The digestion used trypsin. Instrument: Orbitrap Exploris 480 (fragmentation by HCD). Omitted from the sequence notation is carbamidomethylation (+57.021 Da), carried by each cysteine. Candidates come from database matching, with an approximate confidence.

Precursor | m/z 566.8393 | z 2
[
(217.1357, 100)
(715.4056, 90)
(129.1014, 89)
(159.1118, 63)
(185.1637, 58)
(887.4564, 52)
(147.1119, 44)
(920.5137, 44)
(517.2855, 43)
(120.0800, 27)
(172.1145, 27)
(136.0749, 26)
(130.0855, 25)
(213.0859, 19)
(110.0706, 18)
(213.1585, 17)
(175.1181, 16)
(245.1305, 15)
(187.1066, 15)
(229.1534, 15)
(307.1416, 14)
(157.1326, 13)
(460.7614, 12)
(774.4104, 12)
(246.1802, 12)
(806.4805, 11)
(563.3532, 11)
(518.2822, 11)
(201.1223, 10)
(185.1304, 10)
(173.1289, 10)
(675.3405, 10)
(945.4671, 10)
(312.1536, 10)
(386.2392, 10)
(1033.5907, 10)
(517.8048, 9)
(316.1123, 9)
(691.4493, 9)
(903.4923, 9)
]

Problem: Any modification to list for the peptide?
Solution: No reportable modification.

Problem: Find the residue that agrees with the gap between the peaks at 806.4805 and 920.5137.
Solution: The gap amounts to 114.0332; the matching residue is asparagine (N) at residue mass 114.0429.

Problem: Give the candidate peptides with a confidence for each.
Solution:
1. VLNDKFGIVK (99%)

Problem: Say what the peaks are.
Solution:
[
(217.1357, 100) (?)
(715.4056, 90) (?)
(129.1014, 89) (y1-H2O)
(159.1118, 63) (?)
(185.1637, 58) (a2)
(887.4564, 52) (?)
(147.1119, 44) (y1)
(920.5137, 44) (y8)
(517.2855, 43) (?)
(120.0800, 27) (imm F)
(172.1145, 27) (?)
(136.0749, 26) (?)
(130.0855, 25) (y1-NH3)
(213.0859, 19) (?)
(110.0706, 18) (?)
(213.1585, 17) (b2)
(175.1181, 16) (?)
(245.1305, 15) (?)
(187.1066, 15) (?)
(229.1534, 15) (y2-NH3)
(307.1416, 14) (?)
(157.1326, 13) (?)
(460.7614, 12) (y8^2)
(774.4104, 12) (b7)
(246.1802, 12) (y2)
(806.4805, 11) (y7)
(563.3532, 11) (y5)
(518.2822, 11) (?)
(201.1223, 10) (?)
(185.1304, 10) (?)
(173.1289, 10) (?)
(675.3405, 10) (?)
(945.4671, 10) (?)
(312.1536, 10) (?)
(386.2392, 10) (?)
(1033.5907, 10) (y9)
(517.8048, 9) (?)
(316.1123, 9) (?)
(691.4493, 9) (y6)
(903.4923, 9) (y8-NH3)
]

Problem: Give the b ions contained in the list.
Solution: b2 and b7.

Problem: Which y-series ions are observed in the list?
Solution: y1, y2, y5, y6, y7, y8 and y9.

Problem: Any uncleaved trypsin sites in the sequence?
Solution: Cleavage was missed after K5, for a total of 1.